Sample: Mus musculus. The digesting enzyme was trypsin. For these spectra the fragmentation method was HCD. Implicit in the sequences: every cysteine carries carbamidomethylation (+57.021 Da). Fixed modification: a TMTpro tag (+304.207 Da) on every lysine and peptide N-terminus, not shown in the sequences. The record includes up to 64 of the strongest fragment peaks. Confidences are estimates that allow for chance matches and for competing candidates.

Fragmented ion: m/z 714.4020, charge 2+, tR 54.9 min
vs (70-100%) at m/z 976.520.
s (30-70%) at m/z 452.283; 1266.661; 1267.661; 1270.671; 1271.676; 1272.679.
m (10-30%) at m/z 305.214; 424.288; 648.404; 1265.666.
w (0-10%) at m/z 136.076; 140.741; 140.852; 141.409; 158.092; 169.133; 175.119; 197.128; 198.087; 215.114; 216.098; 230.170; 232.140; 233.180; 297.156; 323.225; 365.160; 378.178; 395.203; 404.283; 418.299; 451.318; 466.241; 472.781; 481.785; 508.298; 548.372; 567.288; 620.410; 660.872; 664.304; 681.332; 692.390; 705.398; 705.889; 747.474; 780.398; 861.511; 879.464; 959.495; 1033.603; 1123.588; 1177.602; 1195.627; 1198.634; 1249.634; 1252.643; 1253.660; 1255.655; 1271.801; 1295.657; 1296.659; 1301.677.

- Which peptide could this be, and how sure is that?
  - FPVVNTAYGR [near certain, 99%]

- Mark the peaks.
  imm. Y (136.076) | y1-NH3 (158.092) | internal PV-CO (169.133) | y1 (175.119) | internal PV (197.128) | internal NT-H2O (198.087) | y2-NH3 (215.114) | internal NT (216.098) | y2 (232.140) | cleaved tag (305.214) | y3-NH3 (378.178) | y3 (395.203) | a1 (424.288) | b1 (452.283) | y4 (466.241) | y5 (567.288) | a3 (620.410) | b3 (648.404) | y6-NH3 (664.304) | y6 (681.332) | parent-H2O²⁺ (705.398) | parent-NH3²⁺ (705.889) | b4 (747.474) | y7 (780.398) | b5 (861.511) | y8 (879.464) | y9-NH3 (959.495) | y9 (976.520) | b7 (1033.603)

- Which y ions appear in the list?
  y1, y2, y3, y4, y5, y6, y7, y8 and y9.

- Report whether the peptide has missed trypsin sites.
  Missed cleavages: none.

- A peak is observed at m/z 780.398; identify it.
  The m/z 780.398 peak is y7, meaning the last 7 residues (VNTAYGR), charge 1+.